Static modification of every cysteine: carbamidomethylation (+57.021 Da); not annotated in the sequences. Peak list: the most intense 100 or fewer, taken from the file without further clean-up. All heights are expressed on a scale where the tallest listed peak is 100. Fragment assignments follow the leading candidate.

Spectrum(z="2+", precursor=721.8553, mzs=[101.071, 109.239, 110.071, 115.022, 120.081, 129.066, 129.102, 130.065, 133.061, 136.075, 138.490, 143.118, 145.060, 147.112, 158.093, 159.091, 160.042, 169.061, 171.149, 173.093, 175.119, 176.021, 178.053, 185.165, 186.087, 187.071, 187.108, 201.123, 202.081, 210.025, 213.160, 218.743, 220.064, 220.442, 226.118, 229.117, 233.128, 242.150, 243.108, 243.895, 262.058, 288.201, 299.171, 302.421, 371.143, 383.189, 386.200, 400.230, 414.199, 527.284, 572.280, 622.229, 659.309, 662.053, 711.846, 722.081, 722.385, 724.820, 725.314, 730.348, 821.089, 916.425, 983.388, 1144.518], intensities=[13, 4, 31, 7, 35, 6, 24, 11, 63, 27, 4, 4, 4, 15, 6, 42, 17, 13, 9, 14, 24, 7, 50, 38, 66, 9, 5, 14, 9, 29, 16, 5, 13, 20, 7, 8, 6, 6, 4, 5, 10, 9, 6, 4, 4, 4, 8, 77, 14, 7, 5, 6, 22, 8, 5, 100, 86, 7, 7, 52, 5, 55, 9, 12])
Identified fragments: [(101.071, "imm Q"), (158.093, "a2"), (159.091, "imm W"), (169.061, "b2-NH3"), (175.119, "y1"), (186.087, "b2"), (226.118, "internal PAG"), (299.171, "b3"), (386.200, "a4"), (400.230, "y4"), (414.199, "b4"), (527.284, "b5"), (572.280, "y6"), (659.309, "y7"), (730.348, "y8"), (916.425, "y9")]
Potential peptides:
#1 GQIDLWASGDPAGR, probability 99%
Modifications: none
Precursor mass error: +0.7 ppm
Intensity explained: 34%
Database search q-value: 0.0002

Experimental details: The protease used was trypsin. Which instrument? Orbitrap Fusion. Fragment m/z values are singly charged equivalents where a charge could be assigned, and as recorded otherwise.